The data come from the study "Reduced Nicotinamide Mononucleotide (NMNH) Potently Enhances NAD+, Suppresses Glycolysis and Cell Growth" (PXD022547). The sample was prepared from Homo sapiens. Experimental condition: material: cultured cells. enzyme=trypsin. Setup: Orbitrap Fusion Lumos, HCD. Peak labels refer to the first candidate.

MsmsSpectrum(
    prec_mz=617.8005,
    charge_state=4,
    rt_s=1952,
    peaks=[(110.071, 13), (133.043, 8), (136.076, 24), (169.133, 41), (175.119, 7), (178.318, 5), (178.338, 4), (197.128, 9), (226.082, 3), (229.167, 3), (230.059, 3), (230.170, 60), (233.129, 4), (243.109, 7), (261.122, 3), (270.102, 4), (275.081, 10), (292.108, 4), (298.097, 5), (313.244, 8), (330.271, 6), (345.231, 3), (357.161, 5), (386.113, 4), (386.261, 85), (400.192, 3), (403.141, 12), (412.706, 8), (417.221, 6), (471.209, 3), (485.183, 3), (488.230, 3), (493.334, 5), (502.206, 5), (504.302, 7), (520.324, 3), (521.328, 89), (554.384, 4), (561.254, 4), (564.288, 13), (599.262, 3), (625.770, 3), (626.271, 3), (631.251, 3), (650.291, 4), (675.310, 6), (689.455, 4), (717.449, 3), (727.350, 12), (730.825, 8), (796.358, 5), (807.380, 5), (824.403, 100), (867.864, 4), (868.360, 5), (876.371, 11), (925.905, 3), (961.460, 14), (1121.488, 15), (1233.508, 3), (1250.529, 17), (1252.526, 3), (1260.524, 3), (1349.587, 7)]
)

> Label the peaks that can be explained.
110.071 imm(H)
133.043 imm(C(cam))
136.076 imm(Y)
169.133 internal PV-CO
175.119 y1
197.128 internal PV
230.170 tag ion
233.129 internal PY-CO
243.109 internal NQ
261.122 internal PY
270.102 internal C[+57.0215]H-CO
275.081 internal C[+57.0215]N
298.097 internal C[+57.0215]H
357.161 internal PVC[+57.0215]
400.192 y3-NH3
403.141 internal C[+57.0215]NQ
412.706 y6^2
417.221 y3
493.334 a2
502.206 internal VC[+57.0215]NQ
504.302 b2-NH3
521.328 b2
554.384 internal K[+229.1629]PV
561.254 y8^2
564.288 y4
599.262 internal PVC[+57.0215]NQ
625.770 y9^2
626.271 y9^2 isotope
650.291 internal PYFNQ
675.310 y10^2
689.455 a4
717.449 b4
727.350 y5
730.825 y11-NH3^2
796.358 y12^2
807.380 y6-NH3
824.403 y6
867.864 y13-NH3^2
868.360 y13-NH3^2 isotope
876.371 y13^2
925.905 y14^2
961.460 y7
1121.488 y8
1233.508 y9-NH3
1250.529 y9
1349.587 y10

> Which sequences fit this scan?
YK[+229.1629]PVC[+57.0215]NQVEC[+57.0215]HPYFNQR
Conf.: very strong, 99%
Competing matches: nothing close